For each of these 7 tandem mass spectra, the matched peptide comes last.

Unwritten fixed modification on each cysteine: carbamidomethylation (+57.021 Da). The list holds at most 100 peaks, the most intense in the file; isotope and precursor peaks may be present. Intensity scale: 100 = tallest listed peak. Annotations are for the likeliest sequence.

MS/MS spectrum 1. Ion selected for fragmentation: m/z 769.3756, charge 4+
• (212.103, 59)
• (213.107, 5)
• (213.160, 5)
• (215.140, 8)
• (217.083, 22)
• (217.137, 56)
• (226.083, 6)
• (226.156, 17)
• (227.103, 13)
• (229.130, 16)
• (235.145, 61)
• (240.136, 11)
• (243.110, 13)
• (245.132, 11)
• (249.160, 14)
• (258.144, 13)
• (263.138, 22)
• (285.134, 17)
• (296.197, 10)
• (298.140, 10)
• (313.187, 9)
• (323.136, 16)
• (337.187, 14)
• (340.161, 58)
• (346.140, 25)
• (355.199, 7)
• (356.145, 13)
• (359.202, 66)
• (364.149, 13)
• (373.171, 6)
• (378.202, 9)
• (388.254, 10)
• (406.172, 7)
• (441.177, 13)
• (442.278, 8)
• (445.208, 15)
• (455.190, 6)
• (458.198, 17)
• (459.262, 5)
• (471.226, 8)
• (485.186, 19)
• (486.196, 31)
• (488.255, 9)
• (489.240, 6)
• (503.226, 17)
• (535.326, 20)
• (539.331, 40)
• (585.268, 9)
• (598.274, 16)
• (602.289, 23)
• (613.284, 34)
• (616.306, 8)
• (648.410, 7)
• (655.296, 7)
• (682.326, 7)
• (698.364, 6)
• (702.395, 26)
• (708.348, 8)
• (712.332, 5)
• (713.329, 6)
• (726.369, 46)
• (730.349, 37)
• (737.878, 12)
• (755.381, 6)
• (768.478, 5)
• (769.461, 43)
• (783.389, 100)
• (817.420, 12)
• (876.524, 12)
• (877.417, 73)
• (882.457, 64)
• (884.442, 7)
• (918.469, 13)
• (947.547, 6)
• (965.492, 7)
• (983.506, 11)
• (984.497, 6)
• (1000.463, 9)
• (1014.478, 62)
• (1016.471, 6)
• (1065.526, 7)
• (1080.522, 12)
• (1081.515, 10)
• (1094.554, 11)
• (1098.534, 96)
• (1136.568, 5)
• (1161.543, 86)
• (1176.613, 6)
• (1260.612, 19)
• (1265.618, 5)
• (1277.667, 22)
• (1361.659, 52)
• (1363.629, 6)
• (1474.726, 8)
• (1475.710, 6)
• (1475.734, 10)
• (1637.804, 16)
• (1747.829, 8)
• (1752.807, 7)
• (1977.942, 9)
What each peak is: y(3) +PSR 359.202; y(5) +NE 602.289; y(6) +Q 730.349; y(7) +F 877.417; y(8) +H 1014.478; y(9) +F 1161.543; y(10) +V 1260.612; y(11) +T 1361.659; y(12)^2 +I 737.878; y(13) +Y 1637.804; b(2) +KP 226.156; b(3) +E 355.199; b(5) +EE 613.284; b(6) +I 726.369; b(7) +G 783.389; b(8) +V 882.457; b(9) +T 983.506; b(10) +D 1098.534; y(4)-NH3 471.226; y(5)-NH3 585.268; y(6)-H2O 712.332; y(6)-NH3 713.329; b(3)-H2O 337.187; b(5)-H2O^2 298.140; b(9)-H2O 965.492; b(10)-H2O 1080.522; int(PN) 212.103; int(IT) 215.140; int(TD) 217.083; int(PE) 227.103; int(GVT-H2O) 240.136; int(NQ) 243.110; int(GVT) 258.144; int(FH) 285.134; int(PNQ) 340.161; int(PEE) 356.145; int(GVTD) 373.171; int(YIT) 378.202; int(NQY) 406.172; int(DPNQ) 455.190; int(PEEE) 485.186; int(PNQY) 503.226; int(PEEEI) 598.274; int(PNQYI) 616.306; int(PEEEIG) 655.296; int(PN) iso1 213.107
Likeliest peptide: KPEEEIGVTDPNQYITVFHFQNEPSR
Probability correct: 0.99

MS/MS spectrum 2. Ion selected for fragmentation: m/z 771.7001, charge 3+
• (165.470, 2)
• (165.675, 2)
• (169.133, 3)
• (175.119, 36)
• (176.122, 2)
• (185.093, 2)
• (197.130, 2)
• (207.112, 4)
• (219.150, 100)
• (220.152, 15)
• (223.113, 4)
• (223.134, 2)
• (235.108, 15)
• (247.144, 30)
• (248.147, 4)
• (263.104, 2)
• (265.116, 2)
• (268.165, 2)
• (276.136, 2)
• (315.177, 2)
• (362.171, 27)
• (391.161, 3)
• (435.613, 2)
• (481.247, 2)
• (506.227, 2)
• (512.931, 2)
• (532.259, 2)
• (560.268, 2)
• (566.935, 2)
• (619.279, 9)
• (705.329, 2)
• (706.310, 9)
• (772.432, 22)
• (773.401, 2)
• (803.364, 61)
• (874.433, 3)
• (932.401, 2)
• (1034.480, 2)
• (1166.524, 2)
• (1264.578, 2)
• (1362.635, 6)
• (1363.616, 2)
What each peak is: y(1) +R 175.119; y(5) 619.279; y(6) +S 706.310; y(7) +P 803.364; y(8) +E 932.401; y(10) +AY 1166.524; y(12) +PV 1362.635; b(2) +FV 247.144; b(3) +D 362.171; a(2) 219.150; int(PV-CO) 169.133; int(PS) 185.093; int(PV) 197.130; int(AY-CO) 207.112; int(AY) 235.108; int(DF) 263.104; int(PVA) 268.165; int(FQ) 276.136; int(TGR) 315.177; int(DFQ) 391.161; int(PVAYE) 560.268; y(1) iso1 176.122; a(2) iso1 220.152; b(2) iso1 248.147
Likeliest peptide: FVDFQTGRPVAYEPSSNQDR
Probability correct: 0.90

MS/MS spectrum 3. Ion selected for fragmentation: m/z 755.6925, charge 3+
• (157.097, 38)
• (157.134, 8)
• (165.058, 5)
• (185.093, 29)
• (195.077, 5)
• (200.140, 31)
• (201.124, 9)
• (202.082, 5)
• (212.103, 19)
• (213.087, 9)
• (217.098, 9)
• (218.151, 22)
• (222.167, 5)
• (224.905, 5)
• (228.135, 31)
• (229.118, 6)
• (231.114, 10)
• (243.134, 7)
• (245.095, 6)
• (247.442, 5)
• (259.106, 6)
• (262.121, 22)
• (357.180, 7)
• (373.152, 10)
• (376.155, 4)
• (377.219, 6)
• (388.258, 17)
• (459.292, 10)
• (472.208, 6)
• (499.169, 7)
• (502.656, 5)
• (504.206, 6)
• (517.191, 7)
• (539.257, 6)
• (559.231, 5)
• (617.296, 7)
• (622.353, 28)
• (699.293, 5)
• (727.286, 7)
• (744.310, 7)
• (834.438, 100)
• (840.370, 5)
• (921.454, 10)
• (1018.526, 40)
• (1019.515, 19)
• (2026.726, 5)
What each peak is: y(2) +AK 218.151; y(4) +GI 388.258; y(5) +A 459.292; y(6) +Y 622.353; y(8) +PD 834.438; y(10) +PS 1018.526; b(5) 517.191; b(7) +IN 744.310; y(2)-H2O 200.140; y(2)-NH3 201.124; b(7)-NH3 727.286; b(8)-NH3 840.370; int(PS-CO) 157.097; int(PS) 185.093; int(SN) 202.082; int(NP) 212.103; int(PD) 213.087; int(IN) 228.135; int(DI) 229.118; int(IE) 243.134; int(FN) 262.121; int(NIE) 357.180; int(NEDI) 472.208; int(PDYAGI) 617.296
Likeliest peptide: ASNEDINIEFNPSPDYAGIAK
Probability correct: 0.90

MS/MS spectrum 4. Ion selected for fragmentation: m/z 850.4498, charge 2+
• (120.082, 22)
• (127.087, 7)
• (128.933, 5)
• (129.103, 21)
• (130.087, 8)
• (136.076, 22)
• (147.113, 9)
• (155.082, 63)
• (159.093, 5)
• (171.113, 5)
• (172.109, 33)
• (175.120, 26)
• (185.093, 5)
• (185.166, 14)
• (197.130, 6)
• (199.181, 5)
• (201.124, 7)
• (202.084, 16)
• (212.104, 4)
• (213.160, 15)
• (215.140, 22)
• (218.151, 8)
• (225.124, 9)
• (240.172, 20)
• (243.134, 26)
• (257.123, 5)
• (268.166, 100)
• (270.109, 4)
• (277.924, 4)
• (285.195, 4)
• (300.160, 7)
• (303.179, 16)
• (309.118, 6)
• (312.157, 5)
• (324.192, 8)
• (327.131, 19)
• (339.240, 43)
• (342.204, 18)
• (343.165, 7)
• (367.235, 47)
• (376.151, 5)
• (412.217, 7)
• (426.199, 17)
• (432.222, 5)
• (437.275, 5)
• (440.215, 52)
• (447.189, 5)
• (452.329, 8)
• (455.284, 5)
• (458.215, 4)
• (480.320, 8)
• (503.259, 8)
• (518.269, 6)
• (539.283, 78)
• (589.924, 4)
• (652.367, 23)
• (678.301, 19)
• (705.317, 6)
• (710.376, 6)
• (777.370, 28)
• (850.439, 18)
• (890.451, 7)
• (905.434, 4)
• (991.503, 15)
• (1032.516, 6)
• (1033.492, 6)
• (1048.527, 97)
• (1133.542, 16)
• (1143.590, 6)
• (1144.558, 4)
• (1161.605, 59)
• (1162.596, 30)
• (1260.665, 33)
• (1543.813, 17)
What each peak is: y(1) +R 175.120; y(4) +QTN 518.269; y(5) +C 678.301; y(6) +V 777.370; y(7) +L 890.451; y(8) +T 991.503; y(9) +G 1048.527; y(10) +L 1161.605; y(11) +V 1260.665; b(3) +GDP 270.109; b(4) +G 327.131; b(5) +L 440.215; b(6) +V 539.283; b(7) +L 652.367; y(10)-H2O 1143.590; b(4)-H2O 309.118; a(5) 412.217; int(PGL) 268.166; int(PGLV) 367.235; int(PGLVL) 480.320
Likeliest peptide: GDPGLVLGTLVCQTNR
Probability correct: 0.90

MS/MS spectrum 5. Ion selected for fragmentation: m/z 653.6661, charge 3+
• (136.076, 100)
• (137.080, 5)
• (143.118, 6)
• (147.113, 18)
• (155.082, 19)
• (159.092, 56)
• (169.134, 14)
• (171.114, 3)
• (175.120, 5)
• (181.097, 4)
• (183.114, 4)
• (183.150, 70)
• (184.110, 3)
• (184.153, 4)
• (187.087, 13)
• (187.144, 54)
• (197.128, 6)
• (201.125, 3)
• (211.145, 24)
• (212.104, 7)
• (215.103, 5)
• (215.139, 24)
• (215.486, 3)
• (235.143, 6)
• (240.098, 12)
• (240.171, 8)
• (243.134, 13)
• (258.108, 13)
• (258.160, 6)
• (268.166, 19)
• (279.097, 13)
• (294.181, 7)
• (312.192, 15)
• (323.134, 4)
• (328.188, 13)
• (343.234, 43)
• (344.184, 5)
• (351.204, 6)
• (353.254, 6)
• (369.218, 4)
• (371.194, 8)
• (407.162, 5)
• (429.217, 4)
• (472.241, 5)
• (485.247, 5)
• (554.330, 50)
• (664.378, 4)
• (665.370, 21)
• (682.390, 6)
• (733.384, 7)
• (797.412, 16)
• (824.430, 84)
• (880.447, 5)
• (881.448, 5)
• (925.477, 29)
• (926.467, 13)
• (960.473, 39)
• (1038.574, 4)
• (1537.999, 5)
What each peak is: y(1) +K 147.113; y(3) +PV 343.234; y(5) +PN 554.330; y(6) +Q 682.390; y(7) +D 797.412; y(8) +Y 960.473; b(2) +TL 215.139; b(3) +E 344.184; b(4) +Q 472.241; y(6)-NH3 665.370; b(2)-H2O 197.128; a(2) 187.144; int(PN-CO) 184.110; int(PN) 212.104; int(EQ-H2O) 240.098; int(LE) 243.134; int(EQ) 258.108; int(YD) 279.097; int(LEQ) 371.194; imm. Y 136.076; imm. W 159.092; imm. Y iso1 137.080
Likeliest peptide: TLEQLEWVYDQPNPVK
Probability correct: 0.99

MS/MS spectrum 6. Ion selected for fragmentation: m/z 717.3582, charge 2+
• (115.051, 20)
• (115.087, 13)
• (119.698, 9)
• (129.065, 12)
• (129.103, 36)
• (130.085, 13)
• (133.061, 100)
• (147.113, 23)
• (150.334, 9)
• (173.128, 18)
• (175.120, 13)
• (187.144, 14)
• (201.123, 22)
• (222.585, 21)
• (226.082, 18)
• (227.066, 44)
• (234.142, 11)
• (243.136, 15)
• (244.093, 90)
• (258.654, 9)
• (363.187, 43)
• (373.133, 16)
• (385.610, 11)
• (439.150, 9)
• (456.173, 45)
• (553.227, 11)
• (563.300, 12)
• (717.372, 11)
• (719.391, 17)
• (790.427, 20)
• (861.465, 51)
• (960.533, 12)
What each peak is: y(1) +K 147.113; y(3) +SE 363.187; y(5) +TV 563.300; y(7) +GV 719.391; y(8) +A 790.427; y(9) +A 861.465; y(10) +V 960.533; b(2) +DQ 244.093; b(3) +E 373.133; y(1)-H2O 129.103; y(1)-NH3 130.085; b(2)-H2O 226.082; b(2)-NH3 227.066; b(4)-H2O 456.173; int(AG) 129.065; int(TV-CO) 173.128; int(TV) 201.123
Likeliest peptide: DQETVAAGVTVSEK
Probability correct: 0.99

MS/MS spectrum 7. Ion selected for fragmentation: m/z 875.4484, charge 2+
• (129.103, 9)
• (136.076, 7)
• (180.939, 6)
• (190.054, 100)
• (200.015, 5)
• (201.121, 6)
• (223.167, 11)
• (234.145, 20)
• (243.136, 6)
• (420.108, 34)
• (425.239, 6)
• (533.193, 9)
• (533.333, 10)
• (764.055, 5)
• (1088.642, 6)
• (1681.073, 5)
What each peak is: y(2) +SK 234.145; y(5) +SLV 533.333; b(1) +(ac)-M(ox) 190.054; b(3) +DD 420.108; b(4) +L 533.193; y(1)-H2O 129.103; int(LE) 243.136
Likeliest peptide: (ac)-M(ox)DDLESLELLSLVSK
Probability correct: 0.90

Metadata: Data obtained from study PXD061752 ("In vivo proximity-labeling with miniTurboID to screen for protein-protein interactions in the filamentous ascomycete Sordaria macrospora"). The sample is from Sordaria macrospora. Proteolysis: trypsin. The measurements were made on Q Exactive HF. Fragment m/z values are singly charged equivalents where a charge could be assigned, and as recorded otherwise.